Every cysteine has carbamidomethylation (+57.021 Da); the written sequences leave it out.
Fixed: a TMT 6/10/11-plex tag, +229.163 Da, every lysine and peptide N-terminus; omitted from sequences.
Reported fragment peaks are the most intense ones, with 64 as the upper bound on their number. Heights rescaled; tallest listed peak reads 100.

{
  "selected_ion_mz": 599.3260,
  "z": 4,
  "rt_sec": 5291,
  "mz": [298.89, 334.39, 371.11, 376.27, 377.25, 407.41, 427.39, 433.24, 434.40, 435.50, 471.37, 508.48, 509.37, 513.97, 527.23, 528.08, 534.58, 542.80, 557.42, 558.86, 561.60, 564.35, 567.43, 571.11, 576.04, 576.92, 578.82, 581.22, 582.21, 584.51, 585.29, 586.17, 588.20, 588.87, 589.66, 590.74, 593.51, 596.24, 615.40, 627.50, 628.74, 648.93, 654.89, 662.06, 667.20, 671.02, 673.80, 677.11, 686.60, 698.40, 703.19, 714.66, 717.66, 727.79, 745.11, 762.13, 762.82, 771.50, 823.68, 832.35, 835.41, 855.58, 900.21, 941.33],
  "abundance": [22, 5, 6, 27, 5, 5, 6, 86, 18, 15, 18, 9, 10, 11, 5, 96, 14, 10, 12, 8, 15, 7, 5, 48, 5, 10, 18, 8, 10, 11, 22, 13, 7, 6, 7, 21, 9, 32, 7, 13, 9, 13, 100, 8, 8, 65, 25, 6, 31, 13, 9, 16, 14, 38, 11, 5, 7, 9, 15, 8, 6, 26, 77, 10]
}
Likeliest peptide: GQGLLDQISNQASWAYGK
Assignment confidence: confident
Chemical formula: C101[13C]8H170N26[15N]2O32
Intensity explained: 45%
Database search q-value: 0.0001
Protein: SEC14 domain and spectrin repeat-containing protein 1 (Sestd1, Q80UK0)
Residues: 438-455
Measured neutral mass: 2393.275 Da
Annotated peaks: 376.27 is y(1), 433.24 is y(2), 596.24 is y(3), 298.89 is y(3)^2+, 667.20 is y(4), 334.39 is y(4)^2+, 427.39 is y(5)^2+, 627.50 is y(9)^2+, 671.02 is y(10)^2+, 585.29 is b(4), 698.40 is b(5), 941.33 is b(7), 571.11 is b(9)^2+, 771.50 is b(13)^2+, 900.21 is b(15)^2+, 835.41 is y(5)-H2O, 567.43 is b(4)-H2O, 855.58 is b(14)-H2O^2+, 727.79 is b(12)^2+ or y(11)^2+, 377.25 is y(1) isotope, 434.40 is y(2) isotope

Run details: The origin of the sample is Mus musculus. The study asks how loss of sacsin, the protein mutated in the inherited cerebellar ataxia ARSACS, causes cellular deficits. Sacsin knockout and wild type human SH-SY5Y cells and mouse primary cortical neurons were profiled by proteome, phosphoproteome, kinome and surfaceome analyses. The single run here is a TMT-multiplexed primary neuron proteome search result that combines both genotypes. Protease: trypsin. Fragmentation by CID. Fragment masses are of low resolution, good to about 0.5 m/z.